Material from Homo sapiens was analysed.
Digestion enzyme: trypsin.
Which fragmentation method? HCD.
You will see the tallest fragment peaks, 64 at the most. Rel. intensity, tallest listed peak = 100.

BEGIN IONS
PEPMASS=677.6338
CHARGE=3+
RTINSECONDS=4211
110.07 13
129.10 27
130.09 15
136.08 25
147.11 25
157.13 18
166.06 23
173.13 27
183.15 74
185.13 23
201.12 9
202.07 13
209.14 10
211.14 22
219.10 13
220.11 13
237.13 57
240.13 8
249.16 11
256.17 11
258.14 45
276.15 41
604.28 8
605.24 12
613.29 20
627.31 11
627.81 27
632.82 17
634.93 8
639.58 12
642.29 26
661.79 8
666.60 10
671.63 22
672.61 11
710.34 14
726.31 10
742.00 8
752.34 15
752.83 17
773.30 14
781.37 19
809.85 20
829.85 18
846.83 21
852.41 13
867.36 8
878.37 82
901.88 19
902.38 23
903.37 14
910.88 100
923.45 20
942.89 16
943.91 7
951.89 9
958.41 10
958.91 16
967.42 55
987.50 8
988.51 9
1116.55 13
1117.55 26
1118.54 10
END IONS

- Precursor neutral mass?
  It is 2029.880 Da, since (m/z − 1.00728) × 3 gives that value.

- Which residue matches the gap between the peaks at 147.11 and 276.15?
  That is a gap of 129.04, so it matches glutamate (E) (residue mass 129.04).

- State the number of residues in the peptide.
  The peptide is 16 residues long.

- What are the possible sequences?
  PLSDDYDRSRC(cam)QFDEK
How sure: 0.99

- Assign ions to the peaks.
  147.11 -> y(1) | 276.15 -> y(2) | 613.29 -> y(9)^2+ | 752.34 -> y(11)^2+ | 809.85 -> y(12)^2+ | 867.36 -> y(13)^2+ | 910.88 -> y(14)^2+ | 967.42 -> y(15)^2+ | 211.14 -> b(2) | 878.37 -> b(14)^2+ | 942.89 -> b(15)^2+ | 129.10 -> y(1)-H2O | 130.09 -> y(1)-NH3 | 258.14 -> y(2)-H2O | 604.28 -> y(9)-H2O^2+ | 901.88 -> y(14)-H2O^2+ | 958.41 -> y(15)-H2O^2+ | 958.91 -> y(15)-NH3^2+ | 183.15 -> a(2) | 671.63 -> p-H2O^3+ | 173.13 -> int LS-CO | 201.12 -> int LS | 136.08 -> imm Y | 752.83 -> y(11)^2+ isotope | 902.38 -> y(14)-H2O^2+ isotope

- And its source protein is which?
  Probable ATP-dependent RNA helicase DDX60 (DDX60, Q8IY21), residues 507 to 522.

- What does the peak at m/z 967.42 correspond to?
  m/z 967.42 is labelled y(15)^2+, which refers to the last 15 residues (LSDDYDRSRCQFDEK), charge 2+.

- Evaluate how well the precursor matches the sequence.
  By calculation the m/z is 677.6339, which means an error of -0.2 ppm.